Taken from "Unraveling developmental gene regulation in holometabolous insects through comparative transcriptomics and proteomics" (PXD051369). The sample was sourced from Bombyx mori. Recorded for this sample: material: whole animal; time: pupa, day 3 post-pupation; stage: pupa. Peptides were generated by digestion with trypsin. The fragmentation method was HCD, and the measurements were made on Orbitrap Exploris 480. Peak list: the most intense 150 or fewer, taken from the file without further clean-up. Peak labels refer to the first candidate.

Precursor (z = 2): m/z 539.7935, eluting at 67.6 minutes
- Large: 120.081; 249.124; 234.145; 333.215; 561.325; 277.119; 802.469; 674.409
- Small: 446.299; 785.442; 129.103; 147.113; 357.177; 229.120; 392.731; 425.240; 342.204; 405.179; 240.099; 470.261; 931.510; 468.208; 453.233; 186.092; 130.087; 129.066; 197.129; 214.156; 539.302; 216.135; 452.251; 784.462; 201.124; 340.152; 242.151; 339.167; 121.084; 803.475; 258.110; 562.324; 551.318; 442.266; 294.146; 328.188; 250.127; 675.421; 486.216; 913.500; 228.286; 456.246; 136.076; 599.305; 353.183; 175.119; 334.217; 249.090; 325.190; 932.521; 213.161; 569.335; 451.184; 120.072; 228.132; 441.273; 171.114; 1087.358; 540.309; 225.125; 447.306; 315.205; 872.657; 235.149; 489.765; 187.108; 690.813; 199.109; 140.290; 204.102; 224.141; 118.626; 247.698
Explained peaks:
147.11  y1
234.15  y2
333.22  y3
446.30  y4
561.33  y5
674.41  y6
802.47  y7
931.51  y8
277.12  b2
405.18  b3
129.10  y1-H2O
130.09  y1-NH3
216.14  y2-H2O
315.21  y3-H2O
784.46  y7-H2O
785.44  y7-NH3
392.73  y7-H2O++
913.50  y8-H2O
249.12  a2
187.11  int VS
201.12  int ID-CO
213.16  int IV
214.16  int QI-CO
229.12  int ID
240.10  int EQ-H2O
242.15  int QI
258.11  int EQ
328.19  int DIV
342.20  int IDI
357.18  int QID
441.27  int IDIV
470.26  int QIDI
120.08  F immonium
121.08  F immonium M+1
235.15  y2 M+1
250.13  a2 M+1
334.22  y3 M+1
447.31  y4 M+1
562.32  y5 M+1
803.48  y7 M+1
932.52  y8 M+1
Putative IDs:
1) FEQIDIVSK: 99%
Precursor error: +1.7 ppm; Explained intensity: 81%; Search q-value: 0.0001; Source protein: Carboxylic ester hydrolase (JHE, Q8WSJ5); Precursor neutral mass: 1077.572 Da